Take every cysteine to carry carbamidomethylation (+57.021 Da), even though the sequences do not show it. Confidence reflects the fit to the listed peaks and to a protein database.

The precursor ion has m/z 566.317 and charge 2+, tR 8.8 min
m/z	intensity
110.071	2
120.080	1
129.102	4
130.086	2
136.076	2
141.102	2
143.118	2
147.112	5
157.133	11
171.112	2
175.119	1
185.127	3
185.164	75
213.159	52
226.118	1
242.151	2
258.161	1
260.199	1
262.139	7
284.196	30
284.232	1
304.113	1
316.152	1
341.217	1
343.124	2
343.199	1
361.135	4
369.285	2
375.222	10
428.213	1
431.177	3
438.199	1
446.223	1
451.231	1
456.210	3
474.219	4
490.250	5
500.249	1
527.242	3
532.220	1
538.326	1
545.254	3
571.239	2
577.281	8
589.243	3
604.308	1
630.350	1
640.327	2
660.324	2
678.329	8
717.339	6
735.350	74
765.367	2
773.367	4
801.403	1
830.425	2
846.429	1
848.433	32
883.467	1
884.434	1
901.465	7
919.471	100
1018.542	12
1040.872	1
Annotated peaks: 147.112 y1 | 262.139 y2 | 375.222 y3 | 490.250 y4 | 577.281 y5 | 678.329 y6 | 735.350 y7 | 848.433 y8 | 919.471 y9 | 1018.542 y10 | 213.159 b2 | 284.196 b3 | 129.102 y1-H2O | 130.086 y1-NH3 | 660.324 y6-H2O | 717.339 y7-H2O | 830.425 y8-H2O | 901.465 y9-H2O | 451.231 y9-H2O²⁺ | 185.164 a2 | 143.118 int(VA-CO) | 157.133 int(AI-CO) | 171.112 int(VA) | 185.127 int(AI) | 242.151 int(AIG) | 304.113 int(TSD) | 316.152 int(SDL) | 341.217 int(VAIG) | 343.199 int(AIGT) | 361.135 int(GTSD) | 431.177 int(SDLD)
Leading candidate: IVAIGTSDLDK
Match probability: 0.99
Runners-up: n/a
Theoretical neutral mass: 1130.6183 Da; Cleavages seen: 10 of 10; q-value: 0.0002; Stretches of unproven order: none

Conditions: The proteins had been digested by trypsin. The spectra were recorded on Orbitrap Fusion Lumos.